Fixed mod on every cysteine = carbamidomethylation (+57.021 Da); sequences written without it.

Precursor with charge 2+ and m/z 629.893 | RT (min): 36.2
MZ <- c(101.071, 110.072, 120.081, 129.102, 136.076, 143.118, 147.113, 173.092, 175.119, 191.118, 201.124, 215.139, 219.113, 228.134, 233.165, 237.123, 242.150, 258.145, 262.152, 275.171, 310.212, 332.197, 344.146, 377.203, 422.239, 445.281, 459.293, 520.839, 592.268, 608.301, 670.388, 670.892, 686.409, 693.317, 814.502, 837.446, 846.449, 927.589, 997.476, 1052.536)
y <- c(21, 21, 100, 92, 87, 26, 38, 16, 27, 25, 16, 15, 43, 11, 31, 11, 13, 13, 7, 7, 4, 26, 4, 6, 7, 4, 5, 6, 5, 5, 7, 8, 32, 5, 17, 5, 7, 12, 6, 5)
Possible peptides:
#1 AFIIKPLVTEK, firm, 99%
Modifications: none
Calculated mass: 1257.7697 Da
Share of listed intensity explained: 54%
Observed mass: 1257.771 Da
Annotation: y1 147.113, y3 377.203, y6 686.409, y7 814.502, y8 927.589, y9++ 520.839, b2 219.113, b3 332.197, b4 445.281, y1-H2O 129.102, y2-H2O 258.145, a2 191.118, internal VT 201.124, internal PLV 310.212, F immonium 120.081

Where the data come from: The peptides come from proteins digested with trypsin. Instrument used: Q Exactive HF.